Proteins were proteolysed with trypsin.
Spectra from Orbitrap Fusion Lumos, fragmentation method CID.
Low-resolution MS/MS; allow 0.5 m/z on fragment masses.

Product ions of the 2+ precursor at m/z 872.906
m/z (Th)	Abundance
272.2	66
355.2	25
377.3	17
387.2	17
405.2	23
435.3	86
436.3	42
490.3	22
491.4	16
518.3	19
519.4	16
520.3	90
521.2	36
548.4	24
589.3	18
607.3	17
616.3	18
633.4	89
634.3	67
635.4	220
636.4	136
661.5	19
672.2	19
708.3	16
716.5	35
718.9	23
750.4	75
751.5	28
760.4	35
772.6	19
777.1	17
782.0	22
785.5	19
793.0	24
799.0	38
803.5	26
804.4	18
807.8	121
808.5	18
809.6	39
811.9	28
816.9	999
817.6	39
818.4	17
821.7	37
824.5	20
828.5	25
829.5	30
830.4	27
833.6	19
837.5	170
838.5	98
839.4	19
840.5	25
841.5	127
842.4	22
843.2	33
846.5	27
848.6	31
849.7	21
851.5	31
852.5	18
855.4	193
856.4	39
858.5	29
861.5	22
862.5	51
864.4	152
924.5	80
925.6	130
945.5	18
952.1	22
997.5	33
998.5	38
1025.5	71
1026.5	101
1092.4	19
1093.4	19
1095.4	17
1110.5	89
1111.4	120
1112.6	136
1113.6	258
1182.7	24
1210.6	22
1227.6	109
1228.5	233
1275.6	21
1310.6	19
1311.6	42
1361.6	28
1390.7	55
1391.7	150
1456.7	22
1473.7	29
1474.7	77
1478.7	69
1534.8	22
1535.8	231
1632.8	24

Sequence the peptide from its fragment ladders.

The precursor ion at m/z 872.906 carries charge 2+, so its neutral mass is 1743.797 Da.

Series: y; read from: C-terminus; start: water plus a proton (19.018):
y2 272.2: +253.2 = possibly P + R (order not shown)
y3 435.3: +163.1 = Y
y4 548.4: +113.1 = L/I
y5 635.4: +87.0 = S
y6 750.4: +115.0 = D
y7 837.5: +87.1 = S
y8 924.5: +87.0 = S
y9 1025.5: +101.0 = T
y10 1112.6: +87.1 = S
y11 1227.6: +115.0 = D
y12 1390.7: +163.1 = Y
y14 1534.8: +144.1 = possibly G + S (order not shown)
Final y -> MH+: 210.0 = possibly L/I + P (order not shown)

b-ion ladder, read starting at the N-terminus, from a single proton (1.007):
b? 355.2: +354.2 = an open gap
b? 518.3: +163.1 = Y
b? 633.4: +115.1 = D
b? 1110.5: +477.1 = an open gap
b? 1310.6: +200.1 = possibly A + E, or L/I + S, or T + V (order not shown)
b? 1473.7: +163.1 = Y
Remaining mass between the last b ion and MH+ - H2O: 253.1 = possibly P + R (order not shown)

From these steps alone: [210.0 Da][144.1 Da]YDSTSSDSLY[253.2 Da]. Mass does not tell L from I, so L stands for either.

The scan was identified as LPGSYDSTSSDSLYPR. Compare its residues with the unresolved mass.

LP accounts for the 210.0 gap (calc. 210.137).
GS accounts for the 144.1 gap (calc. 144.053).
PR accounts for the 253.2 gap (calc. 253.154).
The whole peptide comes to 1743.795 Da, against 1743.797 measured.

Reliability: firm, 99%
Fragment assignments: 635.4: y5, 837.5: y7, 1112.6: y10, 1227.6: y11, 838.5: y7 M+1, 1110.5: b11, 633.4: b6, 435.3: y3, 924.5: y8, 750.4: y6, 1025.5: y9, 272.2: y2, 1390.7: y12, 1473.7: b14, 751.5: y6 M+1, 803.5: b8-H2O, 355.2: b4, 548.4: y4, 1210.6: y11-NH3, 1534.8: y14, 490.3: a5, 518.3: b5, 1310.6: b13